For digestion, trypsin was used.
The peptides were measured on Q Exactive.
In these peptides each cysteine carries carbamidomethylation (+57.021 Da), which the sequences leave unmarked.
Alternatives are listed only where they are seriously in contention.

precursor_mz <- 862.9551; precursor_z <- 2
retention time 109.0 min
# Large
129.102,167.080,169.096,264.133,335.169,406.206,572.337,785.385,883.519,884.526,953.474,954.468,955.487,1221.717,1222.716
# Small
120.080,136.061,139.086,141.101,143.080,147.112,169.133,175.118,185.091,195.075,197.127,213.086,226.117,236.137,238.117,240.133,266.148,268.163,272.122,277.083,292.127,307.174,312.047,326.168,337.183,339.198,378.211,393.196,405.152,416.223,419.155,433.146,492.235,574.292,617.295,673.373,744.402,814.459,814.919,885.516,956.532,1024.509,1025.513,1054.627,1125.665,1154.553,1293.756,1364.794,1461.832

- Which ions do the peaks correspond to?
  147.112 -> y1+ +K | 572.337 -> y6+ | 883.519 -> y9+ +PLT | 1221.717 -> y13+ | 433.146 -> b4+ | 129.102 -> y1-H2O+ | 167.080 -> b2-H3PO4+ | 264.133 -> b3-H3PO4+ | 335.169 -> b4-H3PO4+ | 406.206 -> b5-H3PO4+ | 574.292 -> b7-H3PO4+ | 744.402 -> b9-H3PO4+ | 405.152 -> a4+ | 240.133 -> internal PAA | 266.148 -> internal PPA | 268.163 -> internal PAV | 337.183 -> internal PPAA | 339.198 -> internal APAV | 884.526 -> y9+ isotope

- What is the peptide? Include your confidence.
  S(ph)PPAAPAVAPLTPASLGK (prob. 99%)